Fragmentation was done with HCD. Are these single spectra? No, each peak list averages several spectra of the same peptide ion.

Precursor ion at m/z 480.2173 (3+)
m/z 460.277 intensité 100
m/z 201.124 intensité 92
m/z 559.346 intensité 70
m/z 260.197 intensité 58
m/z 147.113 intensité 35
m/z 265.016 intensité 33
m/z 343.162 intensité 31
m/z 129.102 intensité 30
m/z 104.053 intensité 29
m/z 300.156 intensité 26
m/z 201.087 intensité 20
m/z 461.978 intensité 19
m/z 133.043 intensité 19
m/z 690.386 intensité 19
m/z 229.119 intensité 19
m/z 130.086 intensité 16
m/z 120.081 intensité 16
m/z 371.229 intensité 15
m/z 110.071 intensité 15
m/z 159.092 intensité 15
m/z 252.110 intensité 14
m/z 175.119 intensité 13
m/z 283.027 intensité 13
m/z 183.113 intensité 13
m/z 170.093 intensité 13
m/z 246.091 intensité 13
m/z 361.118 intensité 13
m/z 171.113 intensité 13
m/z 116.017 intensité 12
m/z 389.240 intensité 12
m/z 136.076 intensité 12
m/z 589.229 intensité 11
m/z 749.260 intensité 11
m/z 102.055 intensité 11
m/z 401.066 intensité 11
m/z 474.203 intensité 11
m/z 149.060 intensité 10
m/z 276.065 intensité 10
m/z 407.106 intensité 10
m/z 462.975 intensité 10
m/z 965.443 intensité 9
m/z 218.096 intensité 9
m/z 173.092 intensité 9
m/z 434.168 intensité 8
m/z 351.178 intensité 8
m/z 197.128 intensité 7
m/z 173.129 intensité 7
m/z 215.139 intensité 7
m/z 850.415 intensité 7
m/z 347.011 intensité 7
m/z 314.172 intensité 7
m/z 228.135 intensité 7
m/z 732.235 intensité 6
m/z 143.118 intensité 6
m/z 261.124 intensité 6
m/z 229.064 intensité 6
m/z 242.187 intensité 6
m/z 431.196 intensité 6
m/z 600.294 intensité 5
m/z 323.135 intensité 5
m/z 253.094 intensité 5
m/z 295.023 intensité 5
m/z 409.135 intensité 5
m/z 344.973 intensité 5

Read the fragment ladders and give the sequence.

Taking the precursor at m/z 480.2173 with its charge of 3+, we get a neutral mass of 1437.630 Da.

y-ion ladder, read starting at the C-terminus, from H2O plus a proton (19.018):
y1 147.113: +128.095 = K
y2 260.197: +113.084 = L/I
y3 389.240: +129.043 = E
y4 460.277: +71.037 = A
y5 559.346: +99.069 = V
y6 690.386: +131.040 = M
y? 850.415: +160.029 = a gap consistent with C + G
y? 965.443: +115.028 = D
Difference between MH+ and the last y ion: 473.19 = a gap, left open

For the b series, read from the N-terminus and start from a proton (1.007):
b2 229.119: +228.112 = a gap consistent with D + L/I, or E + V, or M + P
b3 343.162: +114.043 = N
b4 474.203: +131.041 = M
b5 589.229: +115.026 = D
b? 749.260: +160.031 = a gap consistent with C + G

Sequence with mass gaps: (228.112 Da)NMD(160.031 Da)MVAELK. L = Leu or Ile.

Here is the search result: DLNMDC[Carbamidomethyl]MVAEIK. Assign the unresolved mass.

- DL: calculated 228.111, observed 228.112
- C[Carbamidomethyl]: calculated 160.031, observed 160.031
The whole peptide comes to 1437.630 Da, against 1437.630 measured.

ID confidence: 99%
Interpreted peaks: immonium E (102.06) | immonium M (104.05) | y1-H2O (129.10) | y1-NH3 (130.09) | immonium C(cam) (133.04) | VA-CO internal (143.12) | y1 (147.11) | VA internal (171.11) | AE-CO internal (173.09) | AE internal (201.09) | a2 (201.12) | NM-CO internal (218.10) | LN internal (228.14) | b2 (229.12) | y2-H2O (242.19) | NM internal (246.09) | y2 (260.20) | DC[Carbamidomethyl] internal (276.07) | VAE internal (300.16) | AEI internal (314.17) | b3 (343.16) | NMD internal (361.12) | y3-H2O (371.23) | y3 (389.24) | MDC[Carbamidomethyl] internal (407.11) | MVAE internal (431.20) | y4 (460.28) | b4 (474.20) | y5 (559.35) | b5 (589.23) | y6 (690.39) | b6-NH3 (732.24) | b6 (749.26) | y7 (850.42) | y8 (965.44)